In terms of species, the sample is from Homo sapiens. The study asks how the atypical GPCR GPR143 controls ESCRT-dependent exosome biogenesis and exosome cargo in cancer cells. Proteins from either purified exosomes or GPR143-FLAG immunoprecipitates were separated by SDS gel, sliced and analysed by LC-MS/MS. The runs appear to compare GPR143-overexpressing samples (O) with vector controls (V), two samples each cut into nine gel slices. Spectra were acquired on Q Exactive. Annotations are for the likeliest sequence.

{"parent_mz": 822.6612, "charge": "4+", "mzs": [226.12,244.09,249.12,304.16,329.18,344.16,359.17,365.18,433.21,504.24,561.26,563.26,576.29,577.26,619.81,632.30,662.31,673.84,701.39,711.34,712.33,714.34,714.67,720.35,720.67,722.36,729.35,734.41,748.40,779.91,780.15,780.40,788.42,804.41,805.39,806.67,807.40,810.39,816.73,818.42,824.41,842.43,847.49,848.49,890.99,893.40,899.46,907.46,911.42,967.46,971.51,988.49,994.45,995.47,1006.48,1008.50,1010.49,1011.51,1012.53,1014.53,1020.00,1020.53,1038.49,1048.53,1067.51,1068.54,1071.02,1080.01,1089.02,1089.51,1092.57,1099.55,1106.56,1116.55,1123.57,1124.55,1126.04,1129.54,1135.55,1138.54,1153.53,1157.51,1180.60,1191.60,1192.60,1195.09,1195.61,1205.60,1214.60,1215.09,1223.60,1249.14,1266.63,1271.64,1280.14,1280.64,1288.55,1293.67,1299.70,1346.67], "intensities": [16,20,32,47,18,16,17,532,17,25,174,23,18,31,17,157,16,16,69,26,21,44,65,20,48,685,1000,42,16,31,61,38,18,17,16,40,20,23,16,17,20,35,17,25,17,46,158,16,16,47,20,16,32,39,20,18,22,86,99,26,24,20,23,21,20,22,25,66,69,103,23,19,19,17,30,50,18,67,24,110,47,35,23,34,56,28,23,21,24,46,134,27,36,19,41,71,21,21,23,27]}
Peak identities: [(729.35, "y7"), (365.18, "y7(2+)"), (561.26, "y5"), (899.46, "y9"), (632.30, "y6"), (1223.60, "b23(2+)"), (1138.54, "b21(2+)"), (1089.51, "b10-CH4SO"), (1012.53, "y10"), (1011.51, "y20(2+)"), (1280.64, "b24(2+)+i"), (1089.02, "b20(2+)"), (1129.54, "b21-H2O(2+)"), (1080.01, "b20-H2O(2+)"), (304.16, "y2"), (1153.53, "b10"), (967.46, "b8"), (1215.09, "b23-NH3(2+)"), (1280.14, "b24(2+)"), (806.67, "parent-CH4SO(4+)"), (1266.63, "b11"), (842.43, "y8"), (249.12, "b2"), (577.26, "b10(2+)"), (1123.57, "y22-H2O(2+)"), (1195.09, "b22(2+)"), (711.34, "y7-H2O"), (504.24, "y4"), (1214.60, "b23-H2O(2+)"), (1195.61, "y12-NH3"), (1299.70, "y13"), (1038.49, "b19(2+)"), (712.33, "y7-NH3"), (1006.48, "b9-H2O"), (1271.64, "b24-NH3(2+)"), (788.42, "b7-CH4SO"), (433.21, "y3"), (359.17, "b3-H2O"), (818.42, "parent-NH3(4+)"), (344.16, "int GGQT"), (805.39, "b15(2+)"), (226.12, "int PAG"), (662.31, "b12(2+)")]
Candidate: FTQSM(ox)KLDGELGGQTLEHSTVLGLPAGAEER [0.99]
Elemental formula: C140H227N39O50S
Monoisotopic mass: 3286.6140 Da
Precursor error: +0.5 ppm
Bonds covered: 18 of 30
Protein: Gamma-tubulin complex component 2 (TUBGCP2, Q9BSJ2)
Neutral mass: 3286.616 Da
Order not fixed by the main ion series: F1-T2, Q3-D8, G9-E10, G13-T15, L16-H18, E30-R31